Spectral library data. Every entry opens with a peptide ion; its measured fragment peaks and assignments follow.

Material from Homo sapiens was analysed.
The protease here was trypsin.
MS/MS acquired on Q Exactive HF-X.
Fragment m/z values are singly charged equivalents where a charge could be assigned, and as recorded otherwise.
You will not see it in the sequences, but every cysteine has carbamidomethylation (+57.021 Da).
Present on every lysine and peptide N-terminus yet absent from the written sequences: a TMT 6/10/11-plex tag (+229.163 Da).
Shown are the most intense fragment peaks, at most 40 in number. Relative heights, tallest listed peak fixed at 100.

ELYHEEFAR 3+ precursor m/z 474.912
110.071 100 "imm. H"
136.076 24 "imm. Y"
175.119 40 "y1"
178.053 88
180.049 25
221.114 8
230.170 60 "whole tag"
245.128 15
267.109 11
304.161 10
345.197 9
359.213 22 "b1"
376.276 24
380.278 8
393.224 8 "y3"
394.276 14
416.249 8
424.194 11
441.220 32
461.810 13
472.297 27 "b2"
485.271 12
522.267 10 "y4"
548.286 19
576.280 35
578.279 25
619.323 10
633.898 11
635.362 23 "b3"
647.318 29
651.310 18 "y5"
665.311 24
760.402 11
1066.590 9
1110.589 10
1267.723 43
1268.786 33
1423.848 29
1423.907 55
1740.060 26
Match confidence: 99%

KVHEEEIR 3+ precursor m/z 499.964
110.071 9 "imm. H"
156.123 3
157.133 4
175.119 11 "y1"
183.149 4
211.144 3
230.170 18 "whole tag"
288.203 16 "y2"
321.698 9
358.197 4
361.711 4
376.276 5
412.282 4 "b3 2+"
412.768 7
426.766 3
429.266 3
435.771 13
559.433 5 "a1"
587.428 4 "b1"
625.362 12
658.501 3 "a2"
795.560 4 "a3"
843.453 12
844.463 15
952.598 6 "b4"
998.652 8
999.579 100
1053.646 3 "a5"
1081.640 10 "b5"
1182.688 5 "a6"
1185.628 3
1186.640 3
1210.683 15 "b6"
1275.811 8
1278.819 3
1296.849 3
1299.858 5
1339.861 4
1341.755 30
1342.860 6
Match confidence: 99%

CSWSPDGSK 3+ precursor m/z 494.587
110.071 4
157.134 3
158.093 6
159.092 3 "imm. W"
175.119 25
185.092 3
213.087 4
214.161 5
230.170 23 "whole tag"
248.181 5
271.177 5
376.276 10 "y1"
390.201 4 "b1"
416.234 8
463.308 3 "y2"
477.233 9 "b2"
517.282 8
520.330 12 "y3"
573.372 13
602.368 3
621.285 3
630.366 11
635.317 4 "a3"
635.355 9 "y4"
663.314 5 "b3"
688.398 3
701.403 17
732.410 3 "y5"
750.346 3 "b4"
815.538 3
826.592 5
830.469 3
831.464 3
832.474 26
854.588 5
944.573 2
988.597 100
1171.703 3
1325.829 20
1480.945 22
Match confidence: 99%